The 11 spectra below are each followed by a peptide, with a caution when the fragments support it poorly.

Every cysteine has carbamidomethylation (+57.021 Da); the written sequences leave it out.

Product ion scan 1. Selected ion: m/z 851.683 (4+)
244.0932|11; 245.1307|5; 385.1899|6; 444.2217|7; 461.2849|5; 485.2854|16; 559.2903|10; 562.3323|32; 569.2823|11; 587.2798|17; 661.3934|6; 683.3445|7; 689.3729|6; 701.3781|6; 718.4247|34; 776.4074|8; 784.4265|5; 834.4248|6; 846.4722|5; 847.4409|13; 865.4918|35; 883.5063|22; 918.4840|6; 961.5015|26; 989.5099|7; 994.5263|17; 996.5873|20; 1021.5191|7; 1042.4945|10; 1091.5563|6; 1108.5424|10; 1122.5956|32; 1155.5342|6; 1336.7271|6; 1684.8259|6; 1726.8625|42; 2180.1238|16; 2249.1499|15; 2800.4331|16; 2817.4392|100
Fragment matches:
461.2849 → y4
562.3323 → y5 +T
661.3934 → y6 +V
718.4247 → y7 +G
865.4918 → y8 +F
994.5263 → y9 +E
1122.5956 → y11 +GA
1336.7271 → y13 +TI
2249.1499 → y21
2817.4392 → y26
587.2798 → b6
1042.4945 → b10
2800.4331 → y26-NH3
569.2823 → b6-H2O
559.2903 → a6
847.4409 → prec-NH3++++
244.0932 → internal NE
245.1307 → internal PF
Hits: {"VGEGPFPTEQLNENGEKLQTIGAEFGVTTGRK": "probable"}
Molecular formula: C148H235N41O51

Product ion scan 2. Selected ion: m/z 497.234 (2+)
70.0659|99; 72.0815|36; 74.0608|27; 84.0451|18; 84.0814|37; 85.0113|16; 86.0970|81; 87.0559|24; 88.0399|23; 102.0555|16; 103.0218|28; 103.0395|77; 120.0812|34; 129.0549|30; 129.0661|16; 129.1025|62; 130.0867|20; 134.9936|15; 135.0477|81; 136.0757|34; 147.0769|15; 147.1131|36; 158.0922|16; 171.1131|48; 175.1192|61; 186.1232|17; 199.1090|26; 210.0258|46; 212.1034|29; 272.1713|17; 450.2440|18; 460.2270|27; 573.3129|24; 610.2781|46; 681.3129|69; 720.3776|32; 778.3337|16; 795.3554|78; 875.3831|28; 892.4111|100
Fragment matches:
175.1192 → y1 +R
450.2440 → y3 +QF
610.2781 → y4 +C
681.3129 → y5 +A
795.3554 → y6 +N
892.4111 → y7 +P
199.1090 → b2 +TP
158.0922 → y1-NH3
778.3337 → y6-NH3
875.3831 → y7-NH3
74.0608 → a1
171.1131 → a2
212.1034 → internal PN
70.0659 → imm. P
84.0451 → imm. Q-NH3
87.0559 → imm. N
120.0812 → imm. F
Hits: {"TPNACQFR": "secure"}
Molecular formula: C41H64N14O13S

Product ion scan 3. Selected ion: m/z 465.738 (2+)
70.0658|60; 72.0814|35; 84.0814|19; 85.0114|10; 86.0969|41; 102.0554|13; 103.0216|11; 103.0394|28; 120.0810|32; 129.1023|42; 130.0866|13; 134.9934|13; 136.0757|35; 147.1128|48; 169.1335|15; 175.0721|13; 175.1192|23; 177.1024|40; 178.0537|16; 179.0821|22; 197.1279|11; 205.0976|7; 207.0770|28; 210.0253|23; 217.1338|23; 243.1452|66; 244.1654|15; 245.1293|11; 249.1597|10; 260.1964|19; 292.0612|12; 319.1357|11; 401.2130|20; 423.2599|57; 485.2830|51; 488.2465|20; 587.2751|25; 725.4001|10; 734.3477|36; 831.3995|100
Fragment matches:
147.1128 → y1 +K
244.1654 → y2 +P
587.2751 → y5 +NDN
734.3477 → y6 +F
831.3995 → y7 +P
197.1279 → b2 +VP
129.1023 → y1-H2O
130.0866 → y1-NH3
169.1335 → a2
70.0658 → imm. P
72.0814 → imm. V
84.0814 → imm. K-NH3
120.0810 → imm. F
Hits: {"VPFNDNPK": "secure"}
Molecular formula: C42H63N11O13

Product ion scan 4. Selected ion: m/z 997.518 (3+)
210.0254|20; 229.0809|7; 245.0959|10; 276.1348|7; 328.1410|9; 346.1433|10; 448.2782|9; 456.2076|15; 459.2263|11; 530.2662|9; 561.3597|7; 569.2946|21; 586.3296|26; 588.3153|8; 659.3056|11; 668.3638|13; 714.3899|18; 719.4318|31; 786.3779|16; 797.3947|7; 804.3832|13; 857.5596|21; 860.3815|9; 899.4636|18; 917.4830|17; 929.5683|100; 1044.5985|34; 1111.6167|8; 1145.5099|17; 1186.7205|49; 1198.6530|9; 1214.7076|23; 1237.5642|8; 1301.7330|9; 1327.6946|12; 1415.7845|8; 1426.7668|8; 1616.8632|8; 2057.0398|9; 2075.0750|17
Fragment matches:
448.2782 → y4
561.3597 → y5 +L
719.4318 → y7 +GT
929.5683 → y9 +PI
1044.5985 → y10 +D
1214.7076 → y12 +GL
1301.7330 → y13 +S
1415.7845 → y14 +N
276.1348 → b3 +GFA
588.3153 → b6 +QAL
804.3832 → b8 +DT
917.4830 → b9 +I
2057.0398 → y20-NH3
786.3779 → b8-H2O
899.4636 → b9-H2O
245.0959 → internal PM[+15.9949]
346.1433 → internal PM[+15.9949]T
459.2263 → internal TIPM[+15.9949]
530.2662 → internal PM[+15.9949]TLA
659.3056 → internal PM[+15.9949]TLAE
Hits: {"GFAQALDTIPM[+15.9949]TLAENSGLDPIGTLSTLK": "probable"}
Molecular formula: C131H216N32O45S

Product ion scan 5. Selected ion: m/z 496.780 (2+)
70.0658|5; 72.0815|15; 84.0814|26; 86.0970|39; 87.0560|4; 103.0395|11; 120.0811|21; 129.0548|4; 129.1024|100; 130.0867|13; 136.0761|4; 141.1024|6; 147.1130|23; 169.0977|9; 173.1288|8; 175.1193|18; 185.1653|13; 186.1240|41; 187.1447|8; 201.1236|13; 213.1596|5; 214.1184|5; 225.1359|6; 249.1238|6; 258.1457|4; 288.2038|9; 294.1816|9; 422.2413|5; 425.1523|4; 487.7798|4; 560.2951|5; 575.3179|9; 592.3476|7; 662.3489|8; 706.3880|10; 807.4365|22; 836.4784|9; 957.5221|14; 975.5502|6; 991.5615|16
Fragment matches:
147.1130 → y1 +K
294.1816 → y2 +F
422.2413 → y4 +GA
592.3476 → y6 +LG
706.3880 → y7 +N
807.4365 → y8 +T
186.1240 → b2 +GK
129.1024 → y1-H2O
130.0867 → y1-NH3
575.3179 → y6-NH3
169.0977 → b2-NH3
487.7798 → prec-H2O++
84.0814 → imm. K-NH3
86.0970 → imm. L/I
87.0560 → imm. N
120.0811 → imm. F
Hits: {"GKTNLGGAFK": "secure"}
Molecular formula: C44H73N13O13

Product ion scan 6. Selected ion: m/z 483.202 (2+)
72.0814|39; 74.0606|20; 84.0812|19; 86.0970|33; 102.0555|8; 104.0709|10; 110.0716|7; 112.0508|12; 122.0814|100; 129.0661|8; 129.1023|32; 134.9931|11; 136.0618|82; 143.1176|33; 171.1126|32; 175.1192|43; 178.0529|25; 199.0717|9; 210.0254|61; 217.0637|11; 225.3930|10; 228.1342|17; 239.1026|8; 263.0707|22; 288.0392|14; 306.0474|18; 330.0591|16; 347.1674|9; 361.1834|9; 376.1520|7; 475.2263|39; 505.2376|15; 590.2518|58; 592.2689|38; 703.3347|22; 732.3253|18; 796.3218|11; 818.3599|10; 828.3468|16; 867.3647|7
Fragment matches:
175.1192 → y1 +R
361.1834 → y3 +GE
475.2263 → y4 +N
590.2518 → y5 +D
703.3347 → y6 +L
818.3599 → y7 +D
263.0707 → b2 +M[+15.9949]D
376.1520 → b3 +L
199.0717 → b2-CH4SO
86.0970 → imm. L/I
102.0555 → imm. E
Hits: {"M[+15.9949]DLDNGER": "secure"}
Molecular formula: C36H60N12O17S

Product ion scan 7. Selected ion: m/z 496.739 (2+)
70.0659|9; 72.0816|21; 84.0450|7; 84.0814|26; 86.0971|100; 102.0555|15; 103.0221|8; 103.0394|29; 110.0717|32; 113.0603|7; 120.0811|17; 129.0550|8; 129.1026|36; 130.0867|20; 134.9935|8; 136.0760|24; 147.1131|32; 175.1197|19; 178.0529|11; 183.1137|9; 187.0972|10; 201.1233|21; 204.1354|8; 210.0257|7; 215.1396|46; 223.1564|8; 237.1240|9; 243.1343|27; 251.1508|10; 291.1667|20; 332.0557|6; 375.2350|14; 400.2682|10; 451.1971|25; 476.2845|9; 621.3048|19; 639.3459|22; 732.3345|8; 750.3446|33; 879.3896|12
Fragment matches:
147.1131 → y1 +K
204.1354 → y2 +G
291.1667 → y3 +S
451.1971 → y4 +C
621.3048 → y6 +GI
750.3446 → y7 +E
879.3896 → y8 +E
243.1343 → b2 +IE
129.1026 → y1-H2O
130.0867 → y1-NH3
732.3345 → y7-H2O
215.1396 → a2
84.0450 → imm. E-H2O
84.0814 → imm. K-NH3
86.0971 → imm. L/I
102.0555 → imm. E
Hits: {"IEEGICSGK": "secure"}
Molecular formula: C40H69N11O16S

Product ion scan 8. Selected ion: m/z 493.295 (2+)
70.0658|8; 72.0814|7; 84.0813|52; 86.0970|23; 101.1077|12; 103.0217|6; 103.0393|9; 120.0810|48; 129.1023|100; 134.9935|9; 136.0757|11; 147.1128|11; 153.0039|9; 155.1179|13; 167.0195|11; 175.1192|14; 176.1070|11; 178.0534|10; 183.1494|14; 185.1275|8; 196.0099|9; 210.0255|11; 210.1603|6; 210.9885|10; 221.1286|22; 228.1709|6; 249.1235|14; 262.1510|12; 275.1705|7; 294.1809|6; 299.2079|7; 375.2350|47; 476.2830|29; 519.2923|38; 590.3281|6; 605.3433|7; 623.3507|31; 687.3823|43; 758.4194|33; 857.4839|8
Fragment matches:
147.1128 → y1 +K
275.1705 → y3 +GA
519.2923 → y5 +PF
590.3281 → y6 +A
687.3823 → y7 +P
758.4194 → y8 +A
857.4839 → y9 +V
228.1709 → b2 +KV
299.2079 → b3 +A
129.1023 → y1-H2O
210.1603 → b2-H2O
101.1077 → a1
70.0658 → imm. P
72.0814 → imm. V
84.0813 → imm. K-NH3
120.0810 → imm. F
Hits: {"KVAPAPFGAK": "secure"}
Molecular formula: C47H76N12O11

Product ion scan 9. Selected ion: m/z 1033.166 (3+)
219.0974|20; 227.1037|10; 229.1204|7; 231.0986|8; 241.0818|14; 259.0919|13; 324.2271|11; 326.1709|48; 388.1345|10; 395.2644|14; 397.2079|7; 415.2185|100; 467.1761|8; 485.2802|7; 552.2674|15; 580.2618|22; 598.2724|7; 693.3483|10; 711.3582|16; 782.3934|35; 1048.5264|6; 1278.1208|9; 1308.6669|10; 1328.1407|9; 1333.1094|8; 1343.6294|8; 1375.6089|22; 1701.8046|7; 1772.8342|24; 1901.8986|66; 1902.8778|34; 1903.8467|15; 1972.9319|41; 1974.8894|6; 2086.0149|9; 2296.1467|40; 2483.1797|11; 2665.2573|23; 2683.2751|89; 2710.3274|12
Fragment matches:
219.0974 → y2 +EA
415.2185 → y4 +PV
259.0919 → b2 +EE
388.1345 → b3 +E
598.2724 → b5 +PI
711.3582 → b6 +L
782.3934 → b7 +A
1308.6669 → b12
2483.1797 → b22
2683.2751 → b24 +AE
397.2079 → y4-H2O
241.0818 → b2-H2O
467.1761 → b4-H2O
580.2618 → b5-H2O
693.3483 → b6-H2O
2665.2573 → b24-H2O
231.0986 → a2
227.1037 → internal EP
229.1204 → internal VE
324.2271 → internal PIL
326.1709 → internal EPV
395.2644 → internal PILA
Hits: {"EEEPILAPSVKDYRPAEETEAQAEPVEA": "probable"}
Molecular formula: C134H209N33O51

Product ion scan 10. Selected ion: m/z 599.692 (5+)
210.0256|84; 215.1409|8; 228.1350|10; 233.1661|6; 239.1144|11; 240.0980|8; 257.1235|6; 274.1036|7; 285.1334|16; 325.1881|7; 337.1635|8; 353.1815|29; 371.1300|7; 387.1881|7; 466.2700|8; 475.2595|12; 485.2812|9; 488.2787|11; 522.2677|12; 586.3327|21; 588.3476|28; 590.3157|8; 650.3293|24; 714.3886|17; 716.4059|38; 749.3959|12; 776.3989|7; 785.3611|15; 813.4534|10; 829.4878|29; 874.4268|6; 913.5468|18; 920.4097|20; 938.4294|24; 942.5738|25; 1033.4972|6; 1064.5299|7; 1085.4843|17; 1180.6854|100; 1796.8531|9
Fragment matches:
590.3157 → y5
938.4294 → y8 +SNM[+15.9949]
1085.4843 → y9 +F
776.3989 → b7
1033.4972 → b9 +EQ
874.4268 → y8-CH4SO
920.4097 → y8-H2O
Hits: {"IPTHPETEQPKGFGYVQFSNM[+15.9949]EDAKK": "uncertain"}

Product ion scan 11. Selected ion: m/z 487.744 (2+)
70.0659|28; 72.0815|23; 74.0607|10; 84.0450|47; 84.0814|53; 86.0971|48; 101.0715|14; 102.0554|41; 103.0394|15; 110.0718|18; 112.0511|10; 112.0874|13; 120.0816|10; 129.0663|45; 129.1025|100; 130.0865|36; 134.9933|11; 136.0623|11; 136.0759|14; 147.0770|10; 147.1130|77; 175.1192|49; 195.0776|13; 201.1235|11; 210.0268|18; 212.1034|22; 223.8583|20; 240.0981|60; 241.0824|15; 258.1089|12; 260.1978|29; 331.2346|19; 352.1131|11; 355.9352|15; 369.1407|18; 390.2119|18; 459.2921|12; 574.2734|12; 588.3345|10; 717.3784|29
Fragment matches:
147.1130 → y1 +K
260.1978 → y2 +L
331.2346 → y3 +A
459.2921 → y4 +Q
588.3345 → y5 +E
717.3784 → y6 +E
258.1089 → b2 +EQ
129.1025 → y1-H2O
130.0865 → y1-NH3
240.0981 → b2-H2O
241.0824 → b2-NH3
369.1407 → b3-H2O
102.0554 → a1
84.0450 → imm. E-H2O
84.0814 → imm. K-NH3
86.0971 → imm. L/I
101.0715 → imm. Q
Hits: {"EQEEQALK": "secure"}
Molecular formula: C40H67N11O17

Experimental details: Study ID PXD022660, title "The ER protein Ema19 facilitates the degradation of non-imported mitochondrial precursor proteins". The study covers Chlamydomonas reinhardtii and Saccharomyces cerevisiae. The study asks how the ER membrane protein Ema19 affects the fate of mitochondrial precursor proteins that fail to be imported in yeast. Yeast grown in full glucose medium, glass-bead lysis, GFP-Trap pull-down, on-bead trypsin digest, C18 stage tips; 30 cm C18 column, 90 min gradient, Q Exactive HF, data-dependent top15 HCD. Digestion of the proteins employed trypsin. The data come from Q Exactive HF. Where isotope peaks gave a fragment's charge, it was converted to its singly charged m/z.